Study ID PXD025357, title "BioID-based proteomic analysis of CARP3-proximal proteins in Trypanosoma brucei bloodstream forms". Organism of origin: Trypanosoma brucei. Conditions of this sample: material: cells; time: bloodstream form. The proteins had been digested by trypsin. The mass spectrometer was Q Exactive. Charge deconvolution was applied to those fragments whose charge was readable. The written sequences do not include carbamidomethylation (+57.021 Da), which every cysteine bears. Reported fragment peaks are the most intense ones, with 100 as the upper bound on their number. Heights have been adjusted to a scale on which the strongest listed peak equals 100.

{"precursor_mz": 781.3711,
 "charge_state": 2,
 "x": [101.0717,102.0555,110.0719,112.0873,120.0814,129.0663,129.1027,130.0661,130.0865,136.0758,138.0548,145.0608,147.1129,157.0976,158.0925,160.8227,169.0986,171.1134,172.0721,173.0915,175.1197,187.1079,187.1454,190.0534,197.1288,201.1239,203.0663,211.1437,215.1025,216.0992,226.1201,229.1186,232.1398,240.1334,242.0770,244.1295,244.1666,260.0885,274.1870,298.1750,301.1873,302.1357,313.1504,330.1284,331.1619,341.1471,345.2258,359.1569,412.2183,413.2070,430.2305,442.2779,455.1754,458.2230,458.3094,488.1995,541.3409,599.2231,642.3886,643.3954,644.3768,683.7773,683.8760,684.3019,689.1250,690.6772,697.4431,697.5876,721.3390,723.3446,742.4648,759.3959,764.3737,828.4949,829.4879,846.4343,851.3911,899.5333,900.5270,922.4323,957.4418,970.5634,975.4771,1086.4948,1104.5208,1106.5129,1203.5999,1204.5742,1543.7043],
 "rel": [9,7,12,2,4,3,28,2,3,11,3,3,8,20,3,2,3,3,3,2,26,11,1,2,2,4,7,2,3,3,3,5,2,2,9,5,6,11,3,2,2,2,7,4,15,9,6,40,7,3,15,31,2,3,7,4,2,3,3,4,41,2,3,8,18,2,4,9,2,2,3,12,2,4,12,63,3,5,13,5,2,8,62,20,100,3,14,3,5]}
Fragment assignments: 175.12 -> y1, 274.19 -> y2, 345.23 -> y3, 458.31 -> y4, 644.38 -> y6, 759.40 -> y7, 846.43 -> y8, 975.48 -> y9, 1104.52 -> y10, 1203.60 -> y11, 157.10 -> b2, 244.13 -> b3, 359.16 -> b4, 458.22 -> b5, 158.09 -> y1-NH3, 226.12 -> b3-H2O, 341.15 -> b4-H2O, 129.10 -> a2, 331.16 -> a4, 430.23 -> a5, 145.06 -> internal GS, 171.11 -> internal AV, 187.11 -> internal DV-CO, 201.12 -> internal VE-CO, 203.07 -> internal SD, 215.10 -> internal DV, 229.12 -> internal VE, 242.08 -> internal GSD-H2O, 260.09 -> internal GSD, 302.14 -> internal SDV, 102.06 -> imm E, 112.09 -> imm R-NH3
Proposed peptides:
1) VGSDVEESDGELAVR - very high, 99%
Chemical formula: C63H104N18O28
Calculated monoisotopic mass: 1560.7267 Da
Precursor error: +0.6 ppm
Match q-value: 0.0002